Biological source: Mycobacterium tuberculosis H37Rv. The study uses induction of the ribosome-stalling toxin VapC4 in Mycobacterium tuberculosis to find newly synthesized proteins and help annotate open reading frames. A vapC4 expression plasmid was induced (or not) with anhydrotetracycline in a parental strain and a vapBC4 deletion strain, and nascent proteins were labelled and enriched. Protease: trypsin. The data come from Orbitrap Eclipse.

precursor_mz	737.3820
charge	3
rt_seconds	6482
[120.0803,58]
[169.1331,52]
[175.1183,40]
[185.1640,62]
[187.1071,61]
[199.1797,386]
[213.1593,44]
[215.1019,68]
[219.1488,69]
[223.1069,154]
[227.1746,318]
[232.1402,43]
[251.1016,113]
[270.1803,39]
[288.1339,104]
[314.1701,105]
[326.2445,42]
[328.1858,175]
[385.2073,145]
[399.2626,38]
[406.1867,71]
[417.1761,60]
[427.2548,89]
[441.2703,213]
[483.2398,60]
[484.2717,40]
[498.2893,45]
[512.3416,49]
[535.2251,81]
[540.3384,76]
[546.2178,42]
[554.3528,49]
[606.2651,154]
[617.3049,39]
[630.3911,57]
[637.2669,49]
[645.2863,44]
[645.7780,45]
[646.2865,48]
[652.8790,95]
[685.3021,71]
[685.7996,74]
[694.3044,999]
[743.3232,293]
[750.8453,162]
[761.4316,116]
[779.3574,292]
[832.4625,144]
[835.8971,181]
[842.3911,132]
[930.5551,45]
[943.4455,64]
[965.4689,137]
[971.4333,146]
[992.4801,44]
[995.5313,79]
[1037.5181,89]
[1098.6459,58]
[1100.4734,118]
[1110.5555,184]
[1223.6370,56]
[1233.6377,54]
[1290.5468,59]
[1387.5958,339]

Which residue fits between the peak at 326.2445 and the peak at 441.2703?
Spacing 115.0258 -> aspartate (D), residue mass 115.0269.

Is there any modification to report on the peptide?
Yes, as follows: oxidation to kynurenine on W10 and carbamidomethylation on C18.

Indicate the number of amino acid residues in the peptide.
Length: 19 residues.

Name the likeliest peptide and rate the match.
LLVDVIGLPW[Trp->Kynurenin]EEVHAEAC[Carbamidomethyl]R
Probability correct: 90%

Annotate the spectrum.
y1 (175.1183) | int. LV-CO (185.1640) | int. VD-CO (187.1071) | a2 (199.1797) | int. LV (213.1593) | int. VD (215.1019) | b2 (227.1746) | int. VIG (270.1803) | int. PW[Trp->Kynurenin] (288.1339) | int. VDV (314.1701) | b3 (326.2445) | int. LVD (328.1858) | int. DVIG (385.2073) | y3 (406.1867) | int. PW[Trp->Kynurenin]E (417.1761) | int. LVDV (427.2548) | b4 (441.2703) | a5 (512.3416) | y4 (535.2251) | b5 (540.3384) | int. PW[Trp->Kynurenin]EE (546.2178) | y5 (606.2651) | y10-NH3^2 (637.2669) | int. PW[Trp->Kynurenin]EEV (645.2863) | y10^2 (645.7780) | y11-H2O^2 (685.3021) | y11-H2O^2 iso1 (685.7996) | y11^2 (694.3044) | y6 (743.3232) | y12^2 (750.8453) | y13^2 (779.3574) | y14^2 (835.8971) | y7 (842.3911) | y8 (971.4333) | y17^2 (992.4801) | y9 (1100.4734) | y10 (1290.5468) | y11 (1387.5958)